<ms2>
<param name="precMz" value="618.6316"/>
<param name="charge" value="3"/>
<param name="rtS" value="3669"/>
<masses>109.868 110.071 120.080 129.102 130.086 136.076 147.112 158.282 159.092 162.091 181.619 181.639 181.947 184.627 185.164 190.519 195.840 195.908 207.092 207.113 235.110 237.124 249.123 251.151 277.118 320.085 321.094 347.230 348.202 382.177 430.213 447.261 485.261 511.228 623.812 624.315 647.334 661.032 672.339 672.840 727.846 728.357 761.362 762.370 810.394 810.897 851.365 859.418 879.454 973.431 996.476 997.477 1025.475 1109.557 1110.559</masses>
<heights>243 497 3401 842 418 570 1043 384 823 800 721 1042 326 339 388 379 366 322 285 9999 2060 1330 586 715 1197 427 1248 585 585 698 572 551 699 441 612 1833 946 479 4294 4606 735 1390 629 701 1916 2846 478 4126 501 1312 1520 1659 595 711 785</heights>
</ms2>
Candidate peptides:
  SFFEPHLHPDNGESLK	99%
Explained intensity: 76%
Bonds covered: 11 of 15
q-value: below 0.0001
Observed mass: 1852.873 Da
Assignments: 147.112 y1+ +K; 347.230 y3+ +SL; 647.334 y6+ +NGE; 762.370 y7+ +D; 859.418 y8+ +P; 430.213 y8++; 996.476 y9+ +H; 1109.557 y10+ +L; 623.812 y11++ +H; 672.339 y12++ +P; 810.394 y14++ +FE; 235.110 b2+ +SF; 382.177 b3+ +F; 129.102 y1-H2O+; 130.086 y1-NH3+; 727.846 y13-H2O++; 728.357 y13-NH3++; 207.113 a2+; 249.123 int FE-CO; 251.151 int HL; 277.118 int FE; 348.202 int PHL; 485.261 int PHLH; 511.228 int FEPH; 110.071 immonium H; 120.080 immonium F; 672.840 y12++ 13C; 810.897 y14++ 13C; 997.477 y9+ 13C; 1110.559 y10+ 13C

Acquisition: Sample organism: Arabidopsis thaliana. Sample details: genotype: DCS1 overexpression (YFP tag); treatment: immunoprecipitation bait DCS1 (YFP tag). For digestion, trypsin was used. MS2 spectra: HCD, acquired on Orbitrap Fusion.